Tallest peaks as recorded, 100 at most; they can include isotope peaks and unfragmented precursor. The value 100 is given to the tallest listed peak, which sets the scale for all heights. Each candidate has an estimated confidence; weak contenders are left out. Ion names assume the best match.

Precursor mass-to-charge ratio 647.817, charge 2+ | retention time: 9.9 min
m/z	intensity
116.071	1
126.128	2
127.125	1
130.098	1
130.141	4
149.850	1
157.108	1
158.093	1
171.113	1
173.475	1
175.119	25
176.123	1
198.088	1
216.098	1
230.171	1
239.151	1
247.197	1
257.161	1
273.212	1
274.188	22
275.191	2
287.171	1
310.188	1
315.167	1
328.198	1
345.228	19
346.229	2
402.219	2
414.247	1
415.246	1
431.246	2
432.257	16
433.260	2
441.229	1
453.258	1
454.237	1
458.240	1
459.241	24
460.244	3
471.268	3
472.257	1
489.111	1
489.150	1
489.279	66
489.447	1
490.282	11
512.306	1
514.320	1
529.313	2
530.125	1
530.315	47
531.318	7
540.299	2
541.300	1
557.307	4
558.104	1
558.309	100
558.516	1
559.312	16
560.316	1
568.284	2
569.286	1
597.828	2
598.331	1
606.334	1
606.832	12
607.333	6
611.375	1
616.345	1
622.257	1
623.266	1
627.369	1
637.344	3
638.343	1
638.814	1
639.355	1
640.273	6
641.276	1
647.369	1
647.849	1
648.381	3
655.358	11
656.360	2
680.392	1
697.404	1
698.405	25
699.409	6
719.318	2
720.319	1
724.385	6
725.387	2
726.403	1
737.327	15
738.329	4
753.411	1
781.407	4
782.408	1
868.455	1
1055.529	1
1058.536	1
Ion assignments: 175.12 = y1; 274.19 = y2; 345.23 = y3; 432.26 = y4; 489.28 = y5; 640.27 = y6; 737.33 = y7; 402.22 = b2; 459.24 = b3; 558.31 = b4; 655.36 = b5; 157.11 = y1-H2O; 158.09 = y1-NH3; 257.16 = y2-NH3; 328.20 = y3-NH3; 414.25 = y4-H2O; 471.27 = y5-H2O; 472.26 = y5-NH3; 622.26 = y6-H2O; 719.32 = y7-H2O; 441.23 = b3-H2O; 540.30 = b4-H2O; 431.25 = a3; 530.32 = a4; 627.37 = a5; 638.81 = prec-H2O++; 171.11 = AV internal; 198.09 = GSA-H2O internal; 216.10 = GSA internal; 315.17 = GSAV internal; 230.17 = tag ion; 126.13 = reporter; 127.13 = reporter; 130.14 = reporter; 176.12 = y1 iso1; 275.19 = y2 iso1; 346.23 = y3 iso1; 433.26 = y4 iso1; 460.24 = b3 iso1; 490.28 = y5 iso1; 531.32 = a4 iso1; 541.30 = b4-H2O iso1; 559.31 = b4 iso1; 560.32 = b4 iso2; 623.27 = y6-H2O iso1; 641.28 = y6 iso1; 656.36 = b5 iso1; 720.32 = y7-H2O iso1; 738.33 = y7 iso1
Candidates, best first:
  [TMT6plex]-DGGVPC[Trioxidation]GSAVR (highly likely)
PTMs: a TMT 6/10/11-plex tag on the N-terminus and trioxidation on C6 | Chemical formula: C48[13C]4H88N15[15N]O20S | Calculated monoisotopic mass: 1293.6186 Da | Share of listed intensity explained: 82% | Measured neutral mass: 1293.619 Da | Residues the ladder does not order: D1-G2

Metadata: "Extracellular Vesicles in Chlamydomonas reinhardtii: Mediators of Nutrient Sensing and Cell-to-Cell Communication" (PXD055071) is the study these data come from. The sample material stems from Chlamydomonas reinhardtii. Recorded for this sample: material: extracellular vesicles from culture medium. Proteins were subjected to digestion with trypsin. Measured on Orbitrap Fusion (HCD).